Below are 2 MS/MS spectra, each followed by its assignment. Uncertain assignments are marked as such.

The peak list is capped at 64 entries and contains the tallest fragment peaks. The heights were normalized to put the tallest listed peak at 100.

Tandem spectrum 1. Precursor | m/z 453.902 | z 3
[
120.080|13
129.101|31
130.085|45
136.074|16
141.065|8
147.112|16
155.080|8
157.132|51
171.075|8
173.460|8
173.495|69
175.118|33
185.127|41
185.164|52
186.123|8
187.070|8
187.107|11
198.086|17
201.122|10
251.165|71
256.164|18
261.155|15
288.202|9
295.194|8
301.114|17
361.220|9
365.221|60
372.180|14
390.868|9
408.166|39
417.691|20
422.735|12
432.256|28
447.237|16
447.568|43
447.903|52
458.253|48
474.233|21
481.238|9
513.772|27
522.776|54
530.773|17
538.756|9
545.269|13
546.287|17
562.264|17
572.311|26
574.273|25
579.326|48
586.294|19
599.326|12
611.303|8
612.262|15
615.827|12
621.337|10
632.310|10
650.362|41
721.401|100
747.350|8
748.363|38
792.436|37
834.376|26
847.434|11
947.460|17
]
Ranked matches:
1) VIADNVK[Carboxymethyl]DWNK [likely]
Assigned peaks:
a2: 185.164
parent-18^3+: 447.903
y1-17: 130.085
y5: 748.363
y1-18: 129.101
y9^2+: 574.273
y4: 562.264
y3: 447.237
y1: 147.112
y2: 261.155
y6: 847.434
y8^2+: 538.756
y7^2+: 481.238

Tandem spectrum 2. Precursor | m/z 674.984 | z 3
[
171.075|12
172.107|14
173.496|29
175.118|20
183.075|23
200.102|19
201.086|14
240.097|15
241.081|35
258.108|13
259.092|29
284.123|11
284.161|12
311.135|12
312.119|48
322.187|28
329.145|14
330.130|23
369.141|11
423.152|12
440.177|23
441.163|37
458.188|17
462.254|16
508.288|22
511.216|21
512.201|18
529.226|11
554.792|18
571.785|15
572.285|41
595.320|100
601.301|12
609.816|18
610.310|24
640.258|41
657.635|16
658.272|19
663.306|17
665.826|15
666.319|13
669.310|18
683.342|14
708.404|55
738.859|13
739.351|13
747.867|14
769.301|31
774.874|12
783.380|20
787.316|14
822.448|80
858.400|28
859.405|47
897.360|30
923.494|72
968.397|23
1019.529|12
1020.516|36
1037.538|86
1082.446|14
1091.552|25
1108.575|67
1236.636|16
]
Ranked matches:
1) QAEEAEEQANTNLSK[Carboxymethyl]FR [likely]
Assigned peaks:
y4: 595.320
y8: 1037.538
y6: 822.448
y7: 923.494
y9: 1108.575
y5: 708.404
b3-17: 312.119
b6-18: 640.258
b4-17: 441.163
y8-17: 1020.516
EE-18 internal: 241.081
b7-18: 769.301
b8-18: 897.360
EE internal: 259.092
y2: 322.187
y9-17: 1091.552
y10-17^2+: 610.310
AEE internal: 330.130
b4-18: 440.177
b2-17: 183.075
b9-18: 968.397
y3: 508.288
b5-18: 511.216
y13^2+: 783.380
y1: 175.118
b6: 658.272
b2: 200.102
y9^2+: 554.792
y10-18^2+: 609.816
parent-17^3+: 669.310
b5-17: 512.201
b4: 458.188
y7^2+: 462.254
y10: 1236.636
EQ-18 internal: 240.097
AE internal: 201.086
a2: 172.107
b7: 787.316
y12^2+: 747.867
b3: 329.145
b10-18: 1082.446
y11^2+: 683.342
y12-17^2+: 739.351
y12-18^2+: 738.859
EQ internal: 258.108
y13-17^2+: 774.874
y8-18: 1019.529
b3-18: 311.135
b5: 529.226

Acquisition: The sample was prepared from Sus scrofa. Conditions of this sample: material: vocal fold; treatment: native (not decellularized). The digest was prepared with trypsin. The mass spectrometer used for acquisition was Orbitrap Fusion.